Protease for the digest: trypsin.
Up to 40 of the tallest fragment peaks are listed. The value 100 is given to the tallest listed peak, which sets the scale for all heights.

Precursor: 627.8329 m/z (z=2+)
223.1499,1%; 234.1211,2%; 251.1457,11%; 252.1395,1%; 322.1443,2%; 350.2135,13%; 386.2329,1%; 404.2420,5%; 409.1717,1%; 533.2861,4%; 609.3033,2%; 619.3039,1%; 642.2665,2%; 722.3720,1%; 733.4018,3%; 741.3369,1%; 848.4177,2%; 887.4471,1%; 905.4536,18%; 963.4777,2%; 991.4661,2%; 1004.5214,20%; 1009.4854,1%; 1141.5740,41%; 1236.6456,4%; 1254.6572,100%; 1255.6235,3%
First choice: IHVGDTVEGTVK, 99%
PTMs: none | Calculated mass: 1253.6616 Da | Matched intensity: 92% | Bond coverage: 8 of 11 | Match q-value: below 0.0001
Assignments:
223.15 → a2
251.15 → b2
350.21 → b3
386.23 → y4-H2O
404.24 → y4
533.29 → y5
722.37 → b7
733.40 → y7
848.42 → y8
887.45 → y9-H2O
905.45 → y9
991.47 → b10-H2O
1004.52 → y10
1009.49 → b10
1141.57 → y11
1254.66 → parent